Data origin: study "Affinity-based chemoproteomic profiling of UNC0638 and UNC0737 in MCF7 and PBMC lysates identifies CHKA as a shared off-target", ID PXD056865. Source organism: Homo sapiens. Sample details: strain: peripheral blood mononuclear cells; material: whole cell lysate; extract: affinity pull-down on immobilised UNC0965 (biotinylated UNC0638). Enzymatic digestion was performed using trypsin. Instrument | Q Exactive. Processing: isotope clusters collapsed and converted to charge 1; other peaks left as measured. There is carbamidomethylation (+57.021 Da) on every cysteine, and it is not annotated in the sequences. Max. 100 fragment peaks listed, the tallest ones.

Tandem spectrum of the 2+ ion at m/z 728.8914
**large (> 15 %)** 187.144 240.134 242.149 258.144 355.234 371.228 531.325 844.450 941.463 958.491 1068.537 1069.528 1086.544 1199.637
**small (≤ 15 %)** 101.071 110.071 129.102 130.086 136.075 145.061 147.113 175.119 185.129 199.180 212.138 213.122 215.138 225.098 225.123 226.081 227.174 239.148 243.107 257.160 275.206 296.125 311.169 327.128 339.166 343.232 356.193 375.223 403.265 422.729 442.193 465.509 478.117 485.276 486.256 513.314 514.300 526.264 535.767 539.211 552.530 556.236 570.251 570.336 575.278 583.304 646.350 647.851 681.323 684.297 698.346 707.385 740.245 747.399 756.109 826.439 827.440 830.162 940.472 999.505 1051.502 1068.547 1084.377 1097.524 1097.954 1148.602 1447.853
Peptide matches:
1. (carb)-TIIQNPTDQQKK - 0.90
Explained intensity: 80%
Cleavages seen: 11 of 11
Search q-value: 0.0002
Species: Homo sapiens
Precursor neutral mass: 1455.768 Da
Fragment annotation: y1 (147.113), y2 (275.206), y3 (403.265), y4 (531.325), y5 (646.350), y6 (747.399), y7 (844.450), y7^2+ (422.729), y8 (958.491), y9 (1086.544), y10 (1199.637), b1 (145.061), b2 (258.144), b3 (371.228), y1-H2O (129.102), y1-NH3 (130.086), y4-H2O (513.314), y4-NH3 (514.300), y7-H2O (826.439), y8-NH3 (941.463), y9-H2O (1068.547), y9-NH3 (1069.528), b2-H2O (240.134), a3 (343.232), internal-II-CO (199.180), internal-II (227.174), internal-IQ (242.149), internal-QN (243.107), internal-QK (257.160), internal-IIQ (355.234), internal-IQN (356.193), internal-PTDQ (442.193), internal-PTDQQ (570.251), internal-PTDQQK (698.346), Imm-Q (101.071)